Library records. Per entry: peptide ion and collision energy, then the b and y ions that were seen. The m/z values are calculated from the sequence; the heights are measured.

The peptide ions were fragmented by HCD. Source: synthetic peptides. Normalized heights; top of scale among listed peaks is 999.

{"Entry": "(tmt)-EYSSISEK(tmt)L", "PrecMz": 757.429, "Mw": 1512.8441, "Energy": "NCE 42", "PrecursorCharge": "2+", "msms": [[359.213,999,"b1"],[489.360,400,"y2"],[522.276,300,"b2"],[609.308,350,"b3"],[618.402,130,"y3"],[691.882,50,"b8^2"],[696.340,549,"b4"],[705.434,390,"y4"],[809.424,210,"b5"],[818.518,70,"y5"],[896.456,150,"b6"],[905.551,80,"y6"],[992.583,110,"y7"],[1025.499,120,"b7"],[1155.646,90,"y8"]]}

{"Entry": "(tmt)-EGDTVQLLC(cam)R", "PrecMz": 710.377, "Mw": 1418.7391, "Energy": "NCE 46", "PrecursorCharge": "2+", "msms": [[175.119,509,"y1"],[335.150,130,"y2"],[359.213,230,"b1"],[416.234,90,"b2"],[448.234,80,"y3"],[531.261,999,"b3"],[561.318,70,"y4"],[632.309,869,"b4"],[689.376,50,"y5"],[731.377,450,"b5"],[788.445,50,"y6"],[859.436,380,"b6"],[889.492,210,"y7"],[972.520,30,"b7"],[1061.541,60,"y9"],[1245.635,20,"b9"]]}

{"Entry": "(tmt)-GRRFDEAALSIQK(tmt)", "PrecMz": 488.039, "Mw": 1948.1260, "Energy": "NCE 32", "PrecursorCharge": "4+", "msms": [[252.671,80,"y2^2"],[287.835,10,"b5^3"],[309.213,60,"y3^2"],[330.849,10,"b6^3"],[354.528,30,"b7^3"],[376.276,629,"y1"],[378.207,120,"b8^3"],[415.902,100,"b9^3"],[431.248,170,"b5^2"],[444.912,280,"b10^3"],[482.607,20,"b11^3"],[495.770,30,"b6^2"],[504.334,999,"y2"],[525.293,20,"b12^3"],[531.288,50,"b7^2"],[566.807,330,"b8^2"],[617.418,80,"y3"],[623.349,280,"b9^2"],[666.865,749,"b10^2"],[704.450,40,"y4"],[723.407,110,"b11^2"]]}